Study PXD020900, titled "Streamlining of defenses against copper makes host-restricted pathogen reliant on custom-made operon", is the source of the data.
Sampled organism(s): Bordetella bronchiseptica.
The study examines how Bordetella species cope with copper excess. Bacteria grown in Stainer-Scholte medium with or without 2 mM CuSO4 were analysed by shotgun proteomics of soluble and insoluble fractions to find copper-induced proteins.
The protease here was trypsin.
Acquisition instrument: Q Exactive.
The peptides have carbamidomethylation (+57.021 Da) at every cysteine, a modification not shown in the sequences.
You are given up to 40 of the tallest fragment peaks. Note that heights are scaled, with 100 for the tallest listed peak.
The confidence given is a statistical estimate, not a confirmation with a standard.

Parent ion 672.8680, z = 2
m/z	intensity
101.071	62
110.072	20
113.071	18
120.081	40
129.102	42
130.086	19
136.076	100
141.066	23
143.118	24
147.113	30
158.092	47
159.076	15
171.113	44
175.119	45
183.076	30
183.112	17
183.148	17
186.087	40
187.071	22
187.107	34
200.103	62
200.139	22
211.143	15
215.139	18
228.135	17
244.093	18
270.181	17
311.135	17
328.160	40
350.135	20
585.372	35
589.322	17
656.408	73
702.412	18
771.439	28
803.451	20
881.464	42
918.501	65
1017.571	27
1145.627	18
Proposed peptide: AQQVFDAPIVTR, secure
Formula: C60H97N17O18
Theoretical neutral mass: 1343.7197 Da
Share of listed intensity explained: 54%
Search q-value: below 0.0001
From protein: Peptide methionine sulfoxide reductase MsrA (msrA, A0ABR4RHU4)
Precursor neutral mass: 1343.721 Da
Residues whose order the peaks leave open: A1-Q2, P8-T11
Labelled peaks:
101.071	62	imm(Q)
110.072	20	unassigned
113.071	18	unassigned
120.081	40	imm(F)
129.102	42	unassigned
130.086	19	unassigned
136.076	100	unassigned
141.066	23	unassigned
143.118	24	unassigned
147.113	30	unassigned
158.092	47	y1-17
159.076	15	int DA-28
171.113	44	unassigned
175.119	45	y1
183.076	30	b2-17
183.112	17	unassigned
183.148	17	int PI-28
186.087	40	unassigned
187.071	22	int DA
187.107	34	unassigned
200.103	62	b2
200.139	22	int QV-28
211.143	15	int PI
215.139	18	unassigned
228.135	17	int QV
244.093	18	unassigned
270.181	17	unassigned
311.135	17	b3-17
328.160	40	b3
350.135	20	unassigned
585.372	35	y5
589.322	17	unassigned
656.408	73	y6
702.412	18	unassigned
771.439	28	y7
803.451	20	unassigned
881.464	42	unassigned
918.501	65	y8
1017.571	27	y9
1145.627	18	y10